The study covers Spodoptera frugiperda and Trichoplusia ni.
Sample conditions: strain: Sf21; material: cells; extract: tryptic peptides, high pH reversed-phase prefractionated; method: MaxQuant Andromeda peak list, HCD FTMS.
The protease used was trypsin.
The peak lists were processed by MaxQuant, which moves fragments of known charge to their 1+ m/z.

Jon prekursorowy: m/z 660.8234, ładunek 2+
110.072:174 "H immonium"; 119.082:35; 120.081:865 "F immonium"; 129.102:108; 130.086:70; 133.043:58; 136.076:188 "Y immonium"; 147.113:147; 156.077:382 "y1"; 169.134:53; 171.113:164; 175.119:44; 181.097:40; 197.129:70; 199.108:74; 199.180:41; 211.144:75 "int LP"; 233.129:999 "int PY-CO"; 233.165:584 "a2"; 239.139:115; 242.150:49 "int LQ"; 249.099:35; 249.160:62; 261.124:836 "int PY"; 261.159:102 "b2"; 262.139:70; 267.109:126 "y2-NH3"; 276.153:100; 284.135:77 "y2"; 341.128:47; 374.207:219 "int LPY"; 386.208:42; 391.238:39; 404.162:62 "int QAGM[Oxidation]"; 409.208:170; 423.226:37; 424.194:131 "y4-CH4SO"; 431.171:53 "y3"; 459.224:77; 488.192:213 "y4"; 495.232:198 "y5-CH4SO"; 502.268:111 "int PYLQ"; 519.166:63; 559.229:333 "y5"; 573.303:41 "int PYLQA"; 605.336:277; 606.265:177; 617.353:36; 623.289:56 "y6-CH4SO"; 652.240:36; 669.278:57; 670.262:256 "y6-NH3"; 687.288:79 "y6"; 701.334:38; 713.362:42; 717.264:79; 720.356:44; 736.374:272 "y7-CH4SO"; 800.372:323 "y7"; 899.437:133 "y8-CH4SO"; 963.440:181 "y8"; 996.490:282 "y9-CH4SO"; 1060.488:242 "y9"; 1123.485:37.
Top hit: FLPYLQAGM[Oxidation]QH (prob. 0.99)
Formula: C61H89N15O16S | Share of listed intensity explained: 75% | Observed mass: 1319.632 Da | Peptide ends: one end was not made by the enzyme